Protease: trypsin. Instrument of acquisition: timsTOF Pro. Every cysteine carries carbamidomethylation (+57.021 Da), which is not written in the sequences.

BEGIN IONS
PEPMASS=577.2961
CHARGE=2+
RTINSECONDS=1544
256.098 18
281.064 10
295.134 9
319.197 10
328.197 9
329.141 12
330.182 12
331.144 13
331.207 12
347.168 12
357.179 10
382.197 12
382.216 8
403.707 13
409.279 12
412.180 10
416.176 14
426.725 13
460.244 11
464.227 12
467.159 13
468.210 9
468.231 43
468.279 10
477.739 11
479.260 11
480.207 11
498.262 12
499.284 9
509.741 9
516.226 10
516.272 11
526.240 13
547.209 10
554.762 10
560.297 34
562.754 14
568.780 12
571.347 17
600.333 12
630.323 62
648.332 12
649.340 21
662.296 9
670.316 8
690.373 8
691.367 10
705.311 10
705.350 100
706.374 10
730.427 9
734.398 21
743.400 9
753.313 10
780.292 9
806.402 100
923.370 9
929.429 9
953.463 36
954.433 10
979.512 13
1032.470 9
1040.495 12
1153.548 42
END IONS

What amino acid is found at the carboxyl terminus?
Residue: arginine (R).

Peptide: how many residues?
Number of residues: 11.

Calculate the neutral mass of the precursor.
Subtract 1.00728 from the m/z and multiply the result by 2: 1152.578 Da.

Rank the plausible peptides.
LSFTGSTEVGR
P(correct): 99%

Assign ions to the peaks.
y3 331.207 | y4 460.244 | y6 648.332 | y7 705.350 | y8 806.402 | y8^2 403.707 | y9 953.463 | y10 1040.495 | y6-18 630.323 | y9-18^2 468.231 | b3-18 330.182 | precursor-17^2 568.780

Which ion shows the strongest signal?
m/z 705.350 is identified as y7, representing the last 7 residues (GSTEVGR), charge 1+.

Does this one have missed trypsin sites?
No.